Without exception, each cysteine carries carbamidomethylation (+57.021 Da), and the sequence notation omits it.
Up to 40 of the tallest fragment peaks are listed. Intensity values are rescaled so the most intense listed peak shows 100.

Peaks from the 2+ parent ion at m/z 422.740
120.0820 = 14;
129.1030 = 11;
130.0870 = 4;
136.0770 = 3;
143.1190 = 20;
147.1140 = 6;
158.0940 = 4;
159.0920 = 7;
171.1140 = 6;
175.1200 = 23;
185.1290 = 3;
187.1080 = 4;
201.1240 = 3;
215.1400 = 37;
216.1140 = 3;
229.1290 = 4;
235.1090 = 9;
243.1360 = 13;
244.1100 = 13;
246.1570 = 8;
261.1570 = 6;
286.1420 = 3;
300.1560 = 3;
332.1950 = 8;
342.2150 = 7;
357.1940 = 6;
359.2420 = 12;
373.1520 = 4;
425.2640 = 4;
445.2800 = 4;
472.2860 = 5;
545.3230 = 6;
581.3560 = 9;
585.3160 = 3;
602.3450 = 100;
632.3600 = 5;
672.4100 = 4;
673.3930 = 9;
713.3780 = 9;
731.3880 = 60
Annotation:
mz,ion
175.1200,y1 +R
246.1570,y2 +A
359.2420,y3 +L
545.3230,y4 +W
602.3450,y5 +G
731.3880,y6 +E
243.1360,b2 +IE
300.1560,b3 +G
158.0940,y1-NH3
229.1290,y2-NH3
342.2150,y3-NH3
585.3160,y5-NH3
713.3780,y6-H2O
357.1940,y6-H2O++
215.1400,a2
185.1290,internal LA
216.1140,internal GW-CO
244.1100,internal GW
373.1520,internal EGW
159.0920,Imm-W
Potential peptides:
#1 IEGWLAR (confidence 99%)
Modifications: none | Formula: C39H61N11O10 | Calculated mass: 843.4603 Da | Intensity explained: 71% | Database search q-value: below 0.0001 | Observed mass: 843.465 Da

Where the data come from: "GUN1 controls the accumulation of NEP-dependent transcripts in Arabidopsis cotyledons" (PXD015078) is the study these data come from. The sample derives from Arabidopsis thaliana. Conditions of this sample: strain: Col-0; genotype: wild type; material: seedlings (cotyledons); treatment: lincomycin; time: 6 days after sowing; extract: soluble protein fraction. The digest was prepared with trypsin. MS used: Q Exactive.